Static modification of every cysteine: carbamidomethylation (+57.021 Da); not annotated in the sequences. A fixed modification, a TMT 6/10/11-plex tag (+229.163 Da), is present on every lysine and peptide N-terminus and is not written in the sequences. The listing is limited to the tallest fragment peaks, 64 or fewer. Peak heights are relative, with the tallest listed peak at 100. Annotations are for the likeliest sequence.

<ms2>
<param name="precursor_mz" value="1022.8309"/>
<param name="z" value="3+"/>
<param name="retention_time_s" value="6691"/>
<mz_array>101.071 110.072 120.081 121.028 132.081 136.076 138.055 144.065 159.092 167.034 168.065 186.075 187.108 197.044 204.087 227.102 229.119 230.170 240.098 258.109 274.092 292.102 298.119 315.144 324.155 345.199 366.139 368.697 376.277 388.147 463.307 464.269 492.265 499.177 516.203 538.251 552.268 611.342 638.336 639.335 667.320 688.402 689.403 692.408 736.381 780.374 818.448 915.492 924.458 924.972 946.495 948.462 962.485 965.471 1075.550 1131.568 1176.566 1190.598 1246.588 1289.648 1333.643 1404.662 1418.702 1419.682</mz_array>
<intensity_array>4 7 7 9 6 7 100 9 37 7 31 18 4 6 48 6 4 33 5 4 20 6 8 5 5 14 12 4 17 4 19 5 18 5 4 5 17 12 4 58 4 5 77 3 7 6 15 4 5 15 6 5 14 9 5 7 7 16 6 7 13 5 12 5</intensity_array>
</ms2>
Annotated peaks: 376.277 (y1) | 463.307 (y2) | 689.403 (y4) | 818.448 (y5) | 946.495 (y6) | 1131.568 (y8) | 1246.588 (y9) | 1333.643 (y10) | 667.320 (y10^2) | 345.199 (b1) | 492.265 (b2) | 639.335 (b3) | 736.381 (b4) | 962.485 (b6) | 1075.550 (b7) | 1190.598 (b8) | 1289.648 (b9) | 1418.702 (b10) | 464.269 (a2) | 611.342 (a3) | 227.102 (int PE) | 229.119 (int ID) | 240.098 (int QE-18) | 258.109 (int QE) | 315.144 (int WQ) | 324.155 (int PPE) | 388.147 (int QSN(+0.98)G) | 552.268 (int PPEID) | 101.071 (imm. Q) | 120.081 (imm. F) | 159.092 (imm. W) | 230.170 (whole tag)
Peptide: DFFPPEIDVEWQSN(+0.98)GQQEPESK isolated at M+1
Estimated confidence: 90%
Calculated monoisotopic mass: 3064.4708 Da
Explained intensity: 55%
Bond coverage: 17 of 21
Order not shown by the fragments: P5-E6, W11-Q12, G15-Q16, P19-E20

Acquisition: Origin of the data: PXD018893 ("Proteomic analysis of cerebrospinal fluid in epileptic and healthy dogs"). Organism of origin: Canis lupus familiaris. Proteolysis was carried out with trypsin. The peptides were measured on Q Exactive Plus.